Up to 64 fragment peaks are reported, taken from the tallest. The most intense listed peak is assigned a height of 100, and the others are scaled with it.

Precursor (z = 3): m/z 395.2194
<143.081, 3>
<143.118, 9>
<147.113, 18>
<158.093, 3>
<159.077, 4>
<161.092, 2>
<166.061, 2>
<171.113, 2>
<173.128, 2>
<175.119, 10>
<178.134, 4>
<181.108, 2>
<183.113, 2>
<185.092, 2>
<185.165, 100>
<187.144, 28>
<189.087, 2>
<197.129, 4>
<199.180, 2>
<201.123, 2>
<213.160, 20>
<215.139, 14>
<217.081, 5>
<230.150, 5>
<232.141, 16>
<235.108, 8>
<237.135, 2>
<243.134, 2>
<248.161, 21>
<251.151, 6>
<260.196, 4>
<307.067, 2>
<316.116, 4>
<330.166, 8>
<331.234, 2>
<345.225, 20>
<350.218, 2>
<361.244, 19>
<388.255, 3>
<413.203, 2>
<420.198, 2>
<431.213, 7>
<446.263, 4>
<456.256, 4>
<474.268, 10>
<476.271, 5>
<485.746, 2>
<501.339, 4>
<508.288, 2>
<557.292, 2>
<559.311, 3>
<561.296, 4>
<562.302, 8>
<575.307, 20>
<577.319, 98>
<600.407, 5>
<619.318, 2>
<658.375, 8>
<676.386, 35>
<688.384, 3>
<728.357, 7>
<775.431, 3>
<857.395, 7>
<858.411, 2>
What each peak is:
175.12 y1
232.14 y2
345.23 y3
474.27 y4
775.43 y7
159.08 b2
508.29 b5
158.09 y1-NH3
456.26 y4-H2O
What it could be:
- GTLHVTTELGR	0.99
Formula: C50H86N16O17
Mass error: +0.6 ppm
Intensity explained: 12%
Cleavages seen: 7 of 10
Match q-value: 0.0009
From protein: Uncharacterized oxidoreductase F53C11.3 (decr-1.1, Q93761)
Protein positions: 139-149
Taxon: Caenorhabditis elegans
Neutral mass: 1182.636 Da

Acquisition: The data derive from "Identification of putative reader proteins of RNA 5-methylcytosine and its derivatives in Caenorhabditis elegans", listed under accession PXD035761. Material from Caenorhabditis elegans was analysed. Experimental condition: material: whole worm lysate, RNA bait pulldown; time: gravid adult; medium: NGM plates with E. coli HB101. Enzymatic digestion was performed using trypsin. Instrument used: Q Exactive. Fragment peaks have been charge-reduced to 1+ wherever their charge could be determined.